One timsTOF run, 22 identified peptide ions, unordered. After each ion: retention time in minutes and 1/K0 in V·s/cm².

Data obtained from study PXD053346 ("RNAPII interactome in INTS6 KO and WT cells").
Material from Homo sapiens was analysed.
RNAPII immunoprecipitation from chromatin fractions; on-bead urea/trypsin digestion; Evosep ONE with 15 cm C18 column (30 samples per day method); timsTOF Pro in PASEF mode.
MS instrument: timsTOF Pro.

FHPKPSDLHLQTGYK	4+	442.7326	15.6	0.791
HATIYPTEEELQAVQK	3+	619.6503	21.5	0.879
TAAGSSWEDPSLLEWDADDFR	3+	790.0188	40.3	0.979
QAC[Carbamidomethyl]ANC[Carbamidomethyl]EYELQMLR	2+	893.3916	26.5	1.058
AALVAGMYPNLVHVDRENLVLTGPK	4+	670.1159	32.2	0.934
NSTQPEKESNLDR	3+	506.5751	6.6	0.742
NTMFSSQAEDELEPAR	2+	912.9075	24.3	1.061
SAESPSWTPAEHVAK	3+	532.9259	15.4	0.818
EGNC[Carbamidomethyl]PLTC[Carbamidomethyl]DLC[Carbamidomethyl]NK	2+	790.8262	18.3	0.970
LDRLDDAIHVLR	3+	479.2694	24.0	0.802
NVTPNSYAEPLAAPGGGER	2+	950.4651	21.3	1.071
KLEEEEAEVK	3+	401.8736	8.9	0.706
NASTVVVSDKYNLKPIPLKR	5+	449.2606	20.1	0.779
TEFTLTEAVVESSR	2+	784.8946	30.1	1.025
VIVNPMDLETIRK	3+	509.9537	27.5	0.788
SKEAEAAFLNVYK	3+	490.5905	22.8	0.803
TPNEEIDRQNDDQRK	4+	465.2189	6.6	0.724
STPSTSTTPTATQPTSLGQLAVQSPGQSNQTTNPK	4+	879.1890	24.4	1.029
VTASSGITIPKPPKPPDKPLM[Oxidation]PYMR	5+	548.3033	24.1	0.878
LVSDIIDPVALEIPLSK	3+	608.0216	42.6	0.923
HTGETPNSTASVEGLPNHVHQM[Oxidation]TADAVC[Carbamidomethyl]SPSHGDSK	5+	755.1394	14.9	0.974
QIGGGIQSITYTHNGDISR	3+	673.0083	20.6	0.890